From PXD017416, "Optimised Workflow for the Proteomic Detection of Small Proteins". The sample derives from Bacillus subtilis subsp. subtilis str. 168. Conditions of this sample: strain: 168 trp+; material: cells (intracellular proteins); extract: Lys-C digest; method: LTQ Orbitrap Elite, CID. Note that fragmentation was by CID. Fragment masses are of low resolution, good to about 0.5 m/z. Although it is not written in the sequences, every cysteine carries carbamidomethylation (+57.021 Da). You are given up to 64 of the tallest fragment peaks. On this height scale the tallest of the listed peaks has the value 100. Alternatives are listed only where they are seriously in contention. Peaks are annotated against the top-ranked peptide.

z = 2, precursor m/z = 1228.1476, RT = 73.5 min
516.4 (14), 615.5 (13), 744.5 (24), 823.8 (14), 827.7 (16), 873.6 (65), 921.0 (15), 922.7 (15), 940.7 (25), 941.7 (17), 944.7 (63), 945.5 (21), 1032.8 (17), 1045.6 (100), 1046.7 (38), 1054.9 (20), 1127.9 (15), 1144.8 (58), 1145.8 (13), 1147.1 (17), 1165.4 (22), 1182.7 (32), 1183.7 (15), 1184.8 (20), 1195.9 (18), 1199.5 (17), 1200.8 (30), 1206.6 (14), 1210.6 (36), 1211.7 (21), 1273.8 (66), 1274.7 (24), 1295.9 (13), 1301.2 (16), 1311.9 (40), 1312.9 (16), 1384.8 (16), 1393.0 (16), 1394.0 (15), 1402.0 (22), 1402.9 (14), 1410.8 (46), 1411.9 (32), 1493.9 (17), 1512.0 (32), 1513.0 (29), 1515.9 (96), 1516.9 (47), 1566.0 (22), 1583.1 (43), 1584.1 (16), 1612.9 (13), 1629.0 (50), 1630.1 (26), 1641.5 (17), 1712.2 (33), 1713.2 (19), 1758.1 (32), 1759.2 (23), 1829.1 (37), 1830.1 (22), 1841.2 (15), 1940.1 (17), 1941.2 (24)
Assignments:
516.4: y5
615.5: y6
744.5: y7
873.6: y8
944.7: y9
1045.6: y10
1144.8: y11
1273.8: y12
1402.0: y13
1515.9: y14
1629.0: y15
1758.1: y16
1829.1: y17
1184.8: y22 2+
827.7: b8
940.7: b9
1054.9: b10
1182.7: b11
1311.9: b12
1410.8: b13
1512.0: b14
1583.1: b15
1841.2: b17
1940.1: b18
1384.8: y13-NH3
922.7: b9-H2O
1493.9: b14-H2O
1566.0: b15-NH3
941.7: b9 13C
945.5: y9 13C
1046.7: y10 13C
1145.8: y11 13C
1183.7: b11 13C
1274.7: y12 13C
1312.9: b12 13C
1402.9: y13 13C
1411.9: b13 13C
1513.0: b14 13C
1516.9: y14 13C
1584.1: b15 13C
1630.1: y15 13C
1759.2: y16 13C
1830.1: y17 13C
1941.2: b18 13C
Sequence: SLVDLVAELNQEVTAEEVNAALK
Certainty: secure
Elemental formula: C106H179N27O39
Protein: Glyceraldehyde-3-phosphate dehydrogenase 1 (gapA, P09124)
Protein positions: 240-262
Organism: Bacillus subtilis
Measured neutral mass: 2454.281 Da
Termini: one end was not made by the enzyme
Order not shown by the fragments: L2-V6, N19-K23